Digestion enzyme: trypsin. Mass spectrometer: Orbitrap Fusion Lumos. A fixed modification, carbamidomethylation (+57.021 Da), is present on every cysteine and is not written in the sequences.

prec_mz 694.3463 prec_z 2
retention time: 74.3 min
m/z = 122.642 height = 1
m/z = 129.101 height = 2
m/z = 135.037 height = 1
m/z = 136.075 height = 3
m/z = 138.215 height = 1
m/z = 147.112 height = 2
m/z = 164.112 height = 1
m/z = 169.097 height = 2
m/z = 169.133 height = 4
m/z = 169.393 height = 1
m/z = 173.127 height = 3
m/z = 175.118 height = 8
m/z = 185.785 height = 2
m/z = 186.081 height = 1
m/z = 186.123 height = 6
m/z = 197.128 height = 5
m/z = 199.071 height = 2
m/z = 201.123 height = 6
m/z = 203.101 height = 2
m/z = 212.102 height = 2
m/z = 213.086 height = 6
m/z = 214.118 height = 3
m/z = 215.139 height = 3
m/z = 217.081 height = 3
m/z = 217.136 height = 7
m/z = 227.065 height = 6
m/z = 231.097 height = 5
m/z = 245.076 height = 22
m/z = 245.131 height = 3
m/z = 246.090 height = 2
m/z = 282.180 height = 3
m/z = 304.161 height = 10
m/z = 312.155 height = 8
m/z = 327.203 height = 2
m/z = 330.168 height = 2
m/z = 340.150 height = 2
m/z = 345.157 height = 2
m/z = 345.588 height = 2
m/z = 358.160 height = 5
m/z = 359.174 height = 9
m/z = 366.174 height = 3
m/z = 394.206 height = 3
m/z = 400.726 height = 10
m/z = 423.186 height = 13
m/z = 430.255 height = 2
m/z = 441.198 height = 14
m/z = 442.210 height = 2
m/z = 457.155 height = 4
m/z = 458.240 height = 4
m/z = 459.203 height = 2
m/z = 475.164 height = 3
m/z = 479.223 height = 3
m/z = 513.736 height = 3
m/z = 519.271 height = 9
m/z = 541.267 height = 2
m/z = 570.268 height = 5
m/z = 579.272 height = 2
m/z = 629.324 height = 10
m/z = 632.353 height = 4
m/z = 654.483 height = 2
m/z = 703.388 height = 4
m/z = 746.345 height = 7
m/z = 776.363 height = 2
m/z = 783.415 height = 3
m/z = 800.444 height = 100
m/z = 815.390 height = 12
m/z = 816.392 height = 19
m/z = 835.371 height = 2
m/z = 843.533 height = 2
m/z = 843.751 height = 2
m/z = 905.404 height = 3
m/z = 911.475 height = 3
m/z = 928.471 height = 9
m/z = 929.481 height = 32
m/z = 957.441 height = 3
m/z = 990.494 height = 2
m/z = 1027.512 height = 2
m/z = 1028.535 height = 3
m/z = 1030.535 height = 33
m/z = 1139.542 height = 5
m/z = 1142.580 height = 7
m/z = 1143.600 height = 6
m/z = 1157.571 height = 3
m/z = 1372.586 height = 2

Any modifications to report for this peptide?
No, nothing to report.

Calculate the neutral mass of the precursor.
1386.678 Da, i.e. (m/z − 1.00728) × 2.

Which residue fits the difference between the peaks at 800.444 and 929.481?
The step is 129.037; glutamate (E) has residue mass 129.043 and matches it.

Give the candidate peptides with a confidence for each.
EDITEPAICALR
Assignment confidence: 99%

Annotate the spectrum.
ion	m/z
int(PA)	169.097
y(1)+	175.118
int(IT-H2O)	197.128
int(TE-CO)	203.101
int(TE-H2O)	213.086
int(IT)	215.139
a(2)+	217.081
b(2)-H2O+	227.065
int(TE)	231.097
b(2)+	245.076
int(PAI)	282.180
a(3)+	330.168
b(3)-H2O+	340.150
int(AIC)	345.157
b(3)+	358.160
y(7)++	400.726
b(4)-H2O+	441.198
int(PAIC)	442.210
int(ICAL)	458.240
b(4)+	459.203
y(4)+	519.271
y(5)+	632.353
y(6)+	703.388
y(7)-NH3+	783.415
y(7)+	800.444
y(8)-H2O+	911.475
y(8)+	929.481
y(9)+	1030.535

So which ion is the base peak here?
m/z 800.444 corresponds to y(7)+, i.e. the last 7 residues (PAICALR), charge 1+.